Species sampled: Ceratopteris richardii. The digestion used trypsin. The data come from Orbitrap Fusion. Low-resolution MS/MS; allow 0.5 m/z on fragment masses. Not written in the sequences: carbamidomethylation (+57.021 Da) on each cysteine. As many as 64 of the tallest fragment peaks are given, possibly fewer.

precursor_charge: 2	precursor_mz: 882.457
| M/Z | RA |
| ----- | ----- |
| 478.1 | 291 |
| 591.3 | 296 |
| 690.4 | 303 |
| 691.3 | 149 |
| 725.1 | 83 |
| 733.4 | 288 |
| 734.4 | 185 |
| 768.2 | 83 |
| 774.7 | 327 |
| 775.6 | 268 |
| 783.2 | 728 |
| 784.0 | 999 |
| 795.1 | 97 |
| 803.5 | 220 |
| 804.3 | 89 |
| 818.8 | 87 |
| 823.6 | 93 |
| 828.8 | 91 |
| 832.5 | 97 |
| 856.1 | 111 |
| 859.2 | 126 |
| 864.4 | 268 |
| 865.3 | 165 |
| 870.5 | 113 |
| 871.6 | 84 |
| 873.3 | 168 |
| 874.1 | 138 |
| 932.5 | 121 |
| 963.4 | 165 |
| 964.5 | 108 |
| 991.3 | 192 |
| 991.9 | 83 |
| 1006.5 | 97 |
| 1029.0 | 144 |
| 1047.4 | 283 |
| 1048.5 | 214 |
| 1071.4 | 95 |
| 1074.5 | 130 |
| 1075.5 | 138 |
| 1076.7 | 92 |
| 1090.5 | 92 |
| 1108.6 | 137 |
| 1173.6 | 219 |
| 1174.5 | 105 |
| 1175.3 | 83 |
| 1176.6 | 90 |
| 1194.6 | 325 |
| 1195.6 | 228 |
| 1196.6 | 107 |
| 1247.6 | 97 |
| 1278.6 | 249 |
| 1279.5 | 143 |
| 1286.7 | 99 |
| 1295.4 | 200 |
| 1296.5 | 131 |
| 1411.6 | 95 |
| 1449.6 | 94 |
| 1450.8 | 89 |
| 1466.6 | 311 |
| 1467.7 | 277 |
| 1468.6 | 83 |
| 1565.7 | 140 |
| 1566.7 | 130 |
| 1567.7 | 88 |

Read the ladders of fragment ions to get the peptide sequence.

The precursor is at m/z 882.457, its charge is 2+, and its neutral mass is 1762.899 Da.

Reading the y ions from the C-terminus, with water plus a proton (19.018) as the start:
y? 478.1: +459.1 = a gap, not read here
y? 591.3: +113.2 = L/I
y? 690.4: +99.1 = V
y? 803.5: +113.1 = L/I
y? 932.5: +129.0 = E
y? 1047.4: +114.9 = D
y? 1194.6: +147.2 = F
y? 1295.4: +100.8 = T
y? 1466.6: +171.2 = a gap that could be G + N
y? 1565.7: +99.1 = V
MH+ - last y ion: 198.2 = a gap that could be P + T, or V + V

The b series is read from the N-terminus and starts from a proton (1.007):
b? 832.5: +831.5 = a gap, not read here
b? 1074.5: +242.0 = a gap that could be E + L/I, or K/Q + N
b? 1173.6: +99.1 = V
b? 1286.7: +113.1 = L/I
Last b -> MH+ - H2O (whole peptide): 459.2 = a gap, not read here

Result: [198.2 Da]V[171.2 Da]TFDELVL[459.1 Da], incomplete where a mass is shown. L stands for leucine or isoleucine, which have the same mass.

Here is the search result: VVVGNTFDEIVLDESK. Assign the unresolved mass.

VV accounts for the 198.2 gap (calc. 198.137).
GN accounts for the 171.2 gap (calc. 171.064).
DESK accounts for the 459.1 gap (calc. 459.197).
Whole peptide: calculated 1762.899 Da, measured 1762.899.

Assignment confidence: confident, 99%
Peaks accounted for: 478.1 [y4], 591.3 [y5], 690.4 [y6], 803.5 [y7], 932.5 [y8], 1047.4 [y9], 1194.6 [y10], 1295.4 [y11], 1466.6 [y13], 1565.7 [y14], 783.2 [y14^2], 832.5 [b8], 1074.5 [b10], 1173.6 [b11], 1286.7 [b12], 1176.6 [y10-H2O], 1278.6 [y11-NH3], 774.7 [y14-H2O^2], 873.3 [parent-H2O^2], 691.3 [y6 M+1], 804.3 [y7 M+1], 1048.5 [y9 M+1], 1174.5 [b11 M+1], 1195.6 [y10 M+1], 1279.5 [y11-NH3 M+1], 1296.5 [y11 M+1], 1467.7 [y13 M+1], 1566.7 [y14 M+1]